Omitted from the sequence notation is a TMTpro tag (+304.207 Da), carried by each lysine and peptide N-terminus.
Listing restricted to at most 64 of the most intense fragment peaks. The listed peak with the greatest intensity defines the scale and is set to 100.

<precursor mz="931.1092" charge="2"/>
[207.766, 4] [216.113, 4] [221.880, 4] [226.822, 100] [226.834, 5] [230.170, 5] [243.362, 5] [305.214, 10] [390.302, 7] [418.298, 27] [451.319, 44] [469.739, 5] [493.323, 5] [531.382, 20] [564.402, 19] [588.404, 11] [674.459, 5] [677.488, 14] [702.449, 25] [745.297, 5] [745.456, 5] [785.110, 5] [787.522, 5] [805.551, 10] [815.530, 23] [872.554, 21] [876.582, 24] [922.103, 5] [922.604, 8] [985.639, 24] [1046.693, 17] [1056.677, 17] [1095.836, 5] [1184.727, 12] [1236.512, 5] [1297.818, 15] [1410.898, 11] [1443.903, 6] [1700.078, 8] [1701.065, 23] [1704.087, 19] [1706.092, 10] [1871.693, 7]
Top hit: LLGNIGIAQLIK
Posterior probability: 0.80
Lower-ranked matches: LIGNIGIAQLIK (prob. 0.20)
The I/L forms fit the peaks equally well.
Precursor neutral mass: 1860.204 Da
Fragment annotation (top candidate):
305.214	whole tag
390.302	a1
418.298	b1
451.319	y1
531.382	b2
564.402	y2
588.404	b3
677.488	y3
702.449	b4
805.551	y4
815.530	b5
872.554	b6
876.582	y5
922.103	precursor-H2O++
922.604	precursor-NH3++
985.639	b7
1046.693	y7
1056.677	b8
1184.727	b9
1297.818	b10
1410.898	b11
1443.903	y11

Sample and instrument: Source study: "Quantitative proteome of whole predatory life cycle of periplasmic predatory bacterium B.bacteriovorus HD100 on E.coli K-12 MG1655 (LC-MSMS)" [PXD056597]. The sample originates from Bdellovibrio bacteriovorus HD100. Sample conditions: strain: HD100 and K-12 MG1655; material: cell pellet; genotype: wild type; medium: Ca/HEPES buffer. Proteins were proteolysed with trypsin. The instrument was Orbitrap Fusion Lumos.